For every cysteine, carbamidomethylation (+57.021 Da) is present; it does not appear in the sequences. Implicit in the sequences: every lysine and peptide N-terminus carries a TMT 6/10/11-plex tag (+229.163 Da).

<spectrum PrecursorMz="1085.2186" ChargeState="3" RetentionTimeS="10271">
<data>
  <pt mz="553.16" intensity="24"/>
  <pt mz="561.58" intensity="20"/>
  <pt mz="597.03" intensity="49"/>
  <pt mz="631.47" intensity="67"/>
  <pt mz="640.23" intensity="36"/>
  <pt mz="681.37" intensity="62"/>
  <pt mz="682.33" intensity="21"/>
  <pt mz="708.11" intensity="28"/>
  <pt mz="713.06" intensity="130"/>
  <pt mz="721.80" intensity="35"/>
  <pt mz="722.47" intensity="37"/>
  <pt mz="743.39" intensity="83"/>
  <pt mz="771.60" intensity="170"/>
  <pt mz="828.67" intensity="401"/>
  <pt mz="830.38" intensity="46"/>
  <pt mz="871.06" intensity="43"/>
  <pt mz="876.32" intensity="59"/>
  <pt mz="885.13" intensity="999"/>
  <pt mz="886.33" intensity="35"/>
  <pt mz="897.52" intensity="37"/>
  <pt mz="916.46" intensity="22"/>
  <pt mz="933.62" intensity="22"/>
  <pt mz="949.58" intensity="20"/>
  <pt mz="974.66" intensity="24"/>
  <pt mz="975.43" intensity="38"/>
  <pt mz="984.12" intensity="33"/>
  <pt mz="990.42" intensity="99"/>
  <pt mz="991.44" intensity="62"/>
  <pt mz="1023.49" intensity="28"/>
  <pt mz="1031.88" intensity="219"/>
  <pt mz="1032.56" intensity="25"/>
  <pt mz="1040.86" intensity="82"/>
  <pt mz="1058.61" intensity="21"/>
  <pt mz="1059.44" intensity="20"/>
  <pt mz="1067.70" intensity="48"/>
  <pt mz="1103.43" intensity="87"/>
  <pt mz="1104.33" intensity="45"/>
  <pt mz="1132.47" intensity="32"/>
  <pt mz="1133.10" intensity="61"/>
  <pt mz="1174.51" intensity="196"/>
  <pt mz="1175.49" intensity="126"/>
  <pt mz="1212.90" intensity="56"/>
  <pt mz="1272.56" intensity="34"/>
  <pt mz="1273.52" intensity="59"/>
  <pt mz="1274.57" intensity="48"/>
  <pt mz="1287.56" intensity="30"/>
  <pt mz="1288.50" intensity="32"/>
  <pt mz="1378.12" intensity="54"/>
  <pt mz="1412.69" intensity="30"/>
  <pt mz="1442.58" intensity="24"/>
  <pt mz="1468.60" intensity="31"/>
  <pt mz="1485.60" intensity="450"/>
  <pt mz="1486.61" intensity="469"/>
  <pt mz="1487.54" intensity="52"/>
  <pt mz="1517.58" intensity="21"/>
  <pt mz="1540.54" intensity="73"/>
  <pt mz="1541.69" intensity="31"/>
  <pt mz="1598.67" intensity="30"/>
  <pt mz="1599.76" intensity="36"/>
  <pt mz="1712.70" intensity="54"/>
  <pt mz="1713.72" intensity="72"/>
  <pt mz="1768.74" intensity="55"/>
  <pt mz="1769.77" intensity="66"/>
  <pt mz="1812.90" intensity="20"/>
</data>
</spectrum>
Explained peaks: 885.13 -> b14^2, 1486.61 -> y13+i, 1485.60 -> y13, 828.67 -> b13^2, 1174.51 -> y10, 771.60 -> b12^2, 713.06 -> b11-18^2, 1175.49 -> y10+i, 990.42 -> y8, 1103.43 -> y9, 743.39 -> y13^2, 1040.86 -> b17^2, 1769.77 -> b14+i, 991.44 -> y8+i, 681.37 -> b4, 1768.74 -> b14, 1712.70 -> y15, 830.38 -> y7, 1104.33 -> y9+i, 640.23 -> b10^2, 1599.76 -> y14+i, 721.80 -> b11^2, 984.12 -> b16^2, 1132.47 -> b19^2, 1598.67 -> y14, 1287.56 -> y11, 553.16 -> b3, 1442.58 -> b11, 933.62 -> b15^2, 682.33 -> b4+i
Possible sequences:
- ADHQPLTEASYVNLPTIALCNTDS(+27.99)PLR	0.65
- ADHQPLTEASYVNLPTIALCNT(+27.99)DSPLR	0.15
- something unlisted	0.20
Positional isomers that this scan does not fully resolve.

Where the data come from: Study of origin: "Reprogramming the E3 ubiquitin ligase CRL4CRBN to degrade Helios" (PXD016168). The material is from Homo sapiens. The sample: run type: fraction series; strain: Jurkat; material: cells; health: T-cell acute lymphoblastic leukemia cell line; time: 4 hours; tmt channels: vehicle (DMSO) x3, ALV1 1 µM, ALV2 1 µM; fraction: 1. The digest was prepared with trypsin. Which instrument and fragmentation? Orbitrap Fusion Lumos and CID. Fragment tolerance: 0.5 m/z.